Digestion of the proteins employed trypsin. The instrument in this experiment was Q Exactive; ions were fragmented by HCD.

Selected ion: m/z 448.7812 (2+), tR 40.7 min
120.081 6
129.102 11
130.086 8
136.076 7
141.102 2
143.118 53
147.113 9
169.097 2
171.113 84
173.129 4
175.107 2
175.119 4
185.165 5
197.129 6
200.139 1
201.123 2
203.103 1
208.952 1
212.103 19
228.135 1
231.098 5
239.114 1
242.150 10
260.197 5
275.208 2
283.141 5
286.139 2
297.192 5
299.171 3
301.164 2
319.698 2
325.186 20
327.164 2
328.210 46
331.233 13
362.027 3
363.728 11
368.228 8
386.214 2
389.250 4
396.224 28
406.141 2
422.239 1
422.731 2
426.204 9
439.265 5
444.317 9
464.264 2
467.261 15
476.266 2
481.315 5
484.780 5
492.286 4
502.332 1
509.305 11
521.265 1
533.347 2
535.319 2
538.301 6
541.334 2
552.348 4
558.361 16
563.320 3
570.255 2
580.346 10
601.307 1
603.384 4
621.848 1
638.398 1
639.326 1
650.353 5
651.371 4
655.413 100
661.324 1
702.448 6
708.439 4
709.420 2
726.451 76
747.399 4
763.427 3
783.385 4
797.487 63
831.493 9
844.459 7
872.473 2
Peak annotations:
y6	655.413
b2	171.113
y7	726.451
y8	797.487
a2	143.118
y6 2+	328.210
int APNI	396.224
int PNI	325.186
int PN	212.103
y5	558.361
y3	331.233
y1-H2O	129.102
y7 2+	363.728
int PNIAL	509.305
b3	242.150
y1	147.113
y4	444.317
y1-NH3	130.086
y2	260.197
int APN	283.141
int NIA	299.171
int AP	169.097
int AP-CO	141.102
y5-NH3	541.334
y7-NH3	709.420
y6-NH3 2+	319.698
int NI-CO	200.139
int NI	228.135
Ranking:
1. VAAPNIALK: secure
PTMs: none; Chemical formula: C41H73N11O11; Monoisotopic mass: 895.5491 Da; Precursor error: -1.4 ppm; Share of listed intensity explained: 74%; Bonds covered: 8 of 8; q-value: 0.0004; Order not shown by the fragments: none